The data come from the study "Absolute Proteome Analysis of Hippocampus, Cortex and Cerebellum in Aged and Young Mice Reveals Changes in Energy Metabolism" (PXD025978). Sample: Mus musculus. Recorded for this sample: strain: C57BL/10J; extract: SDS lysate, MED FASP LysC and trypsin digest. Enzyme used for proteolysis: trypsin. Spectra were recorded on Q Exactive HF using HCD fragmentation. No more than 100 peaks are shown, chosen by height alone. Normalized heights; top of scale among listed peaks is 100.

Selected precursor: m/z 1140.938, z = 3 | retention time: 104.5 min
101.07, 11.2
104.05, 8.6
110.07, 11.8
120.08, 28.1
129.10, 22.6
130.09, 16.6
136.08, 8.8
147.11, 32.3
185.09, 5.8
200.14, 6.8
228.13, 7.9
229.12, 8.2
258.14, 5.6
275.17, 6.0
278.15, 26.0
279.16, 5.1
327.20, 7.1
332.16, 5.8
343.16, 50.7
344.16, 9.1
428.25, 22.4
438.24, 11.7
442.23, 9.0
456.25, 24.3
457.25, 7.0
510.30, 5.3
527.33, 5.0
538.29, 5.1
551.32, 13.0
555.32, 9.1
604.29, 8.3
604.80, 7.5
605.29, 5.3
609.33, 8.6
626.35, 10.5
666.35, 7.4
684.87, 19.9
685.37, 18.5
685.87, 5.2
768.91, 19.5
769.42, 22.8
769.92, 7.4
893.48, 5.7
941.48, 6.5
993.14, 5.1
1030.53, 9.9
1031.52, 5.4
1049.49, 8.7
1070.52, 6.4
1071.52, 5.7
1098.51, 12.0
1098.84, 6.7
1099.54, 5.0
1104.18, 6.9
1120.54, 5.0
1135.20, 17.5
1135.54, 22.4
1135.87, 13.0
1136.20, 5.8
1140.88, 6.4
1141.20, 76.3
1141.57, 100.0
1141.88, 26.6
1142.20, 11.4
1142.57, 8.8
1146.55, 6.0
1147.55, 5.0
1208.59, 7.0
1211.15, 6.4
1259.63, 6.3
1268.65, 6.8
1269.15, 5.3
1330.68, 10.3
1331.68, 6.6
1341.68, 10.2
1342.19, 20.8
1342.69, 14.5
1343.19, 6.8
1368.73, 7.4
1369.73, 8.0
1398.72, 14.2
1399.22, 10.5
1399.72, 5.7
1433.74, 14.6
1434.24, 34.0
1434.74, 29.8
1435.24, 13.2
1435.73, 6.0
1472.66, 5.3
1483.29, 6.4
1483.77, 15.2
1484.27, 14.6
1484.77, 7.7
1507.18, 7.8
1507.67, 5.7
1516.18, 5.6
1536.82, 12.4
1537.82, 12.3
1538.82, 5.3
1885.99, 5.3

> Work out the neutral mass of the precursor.
(m/z − 1.00728) × 3 = 3419.792 Da.

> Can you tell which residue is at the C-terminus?
Lysine (K).

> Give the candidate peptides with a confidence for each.
LDNLVAIFDINRLGQSDPAPLQHQVDIYQK
Conf.: 0.99

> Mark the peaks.
147.11: y1+ | 275.17: y2+ | 438.24: y3+ | 551.32: y4+ | 666.35: y5+ | 893.48: y7+ | 1030.53: y8+ | 1368.73: y11+ | 684.87: y11++ | 1536.82: y13+ | 768.91: y13++ | 1341.68: y23++ | 1433.74: y25++ | 1483.29: y26++ | 229.12: b2+ | 343.16: b3+ | 456.25: b4+ | 555.32: b5+ | 626.35: b6+ | 129.10: y1-H2O+ | 130.09: y1-NH3+ | 258.14: y2-NH3+ | 1259.63: y22-NH3++ | 538.29: b5-NH3+ | 609.33: b6-NH3+ | 769.42: b14-NH3++ | 1369.73: b25-NH3++ | 1483.77: b27-NH3++ | 428.25: a4+ | 200.14: internal-NL-CO | 228.13: internal-NL | 327.20: internal-NLV | 442.23: internal-DNLV | 101.07: Imm-Q | 110.07: Imm-H | 120.08: Imm-F | 136.08: Imm-Y | 344.16: b3+ 13C | 457.25: b4+ 13C | 685.37: y11++ 13C | 685.87: y11++ 13C2 | 769.92: b14-NH3++ 13C | 1342.19: y23++ 13C | 1342.69: y23++ 13C2 | 1343.19: y23++ 13C3 | 1434.24: y25++ 13C | 1434.74: y25++ 13C2 | 1435.24: y25++ 13C3 | 1484.27: b27-NH3++ 13C | 1484.77: b27-NH3++ 13C2 | 1537.82: y13+ 13C | 1538.82: y13+ 13C2

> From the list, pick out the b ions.
b2, b3, b4, b5 and b6.